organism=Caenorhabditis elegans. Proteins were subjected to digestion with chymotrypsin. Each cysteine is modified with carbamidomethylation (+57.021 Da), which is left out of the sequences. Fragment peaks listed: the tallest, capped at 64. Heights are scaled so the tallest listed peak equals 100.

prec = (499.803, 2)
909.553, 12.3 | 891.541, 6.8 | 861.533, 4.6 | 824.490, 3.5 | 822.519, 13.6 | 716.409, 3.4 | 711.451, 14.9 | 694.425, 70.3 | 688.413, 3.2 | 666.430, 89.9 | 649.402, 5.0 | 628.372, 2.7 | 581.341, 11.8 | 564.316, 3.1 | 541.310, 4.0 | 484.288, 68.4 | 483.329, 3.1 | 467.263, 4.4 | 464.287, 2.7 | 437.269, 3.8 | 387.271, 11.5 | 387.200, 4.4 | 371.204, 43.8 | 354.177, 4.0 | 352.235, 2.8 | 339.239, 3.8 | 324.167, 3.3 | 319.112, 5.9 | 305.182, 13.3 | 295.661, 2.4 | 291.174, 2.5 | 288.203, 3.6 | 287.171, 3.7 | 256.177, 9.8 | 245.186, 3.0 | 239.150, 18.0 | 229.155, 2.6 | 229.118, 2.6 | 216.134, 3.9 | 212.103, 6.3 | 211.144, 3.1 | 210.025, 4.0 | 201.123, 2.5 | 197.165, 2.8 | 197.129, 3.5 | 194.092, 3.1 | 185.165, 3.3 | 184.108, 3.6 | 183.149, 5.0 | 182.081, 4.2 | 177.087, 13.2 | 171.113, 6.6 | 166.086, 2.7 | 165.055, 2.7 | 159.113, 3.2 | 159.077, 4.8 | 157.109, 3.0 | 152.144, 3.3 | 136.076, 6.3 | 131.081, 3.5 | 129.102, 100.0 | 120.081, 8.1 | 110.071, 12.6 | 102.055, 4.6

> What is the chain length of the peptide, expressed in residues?
It contains 9 residues.

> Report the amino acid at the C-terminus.
Alanine, i.e. A.

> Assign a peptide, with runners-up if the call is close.
1) RVDLPIKSA 99%

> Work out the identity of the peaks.
159.077 [y2-H2O], 177.087 [y2], 183.149 [int LP-CO], 201.123 [y4-NH3++], 211.144 [int LP], 216.134 [int KS], 229.118 [int DL], 239.150 [b2-NH3], 256.177 [b2], 287.171 [y3-H2O], 291.174 [b5++], 305.182 [y3], 339.239 [int PIK], 354.177 [b3-NH3], 371.204 [b3], 467.263 [b4-NH3], 484.288 [b4], 564.316 [b5-NH3], 581.341 [b5], 666.430 [a6], 694.425 [b6], 822.519 [b7], 824.490 [y8-H2O], 891.541 [b8-H2O], 909.553 [b8]

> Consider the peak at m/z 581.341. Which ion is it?
m/z 581.341 is b5: the first 5 residues (RVDLP), charge 1+.

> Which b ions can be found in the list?
b2, b3, b4, b5, b6, b7 and b8.

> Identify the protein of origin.
Translocon Sec61/SecY plug domain-containing protein (sec-61.a, O18239), residues 262 to 270.

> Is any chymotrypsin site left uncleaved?
None.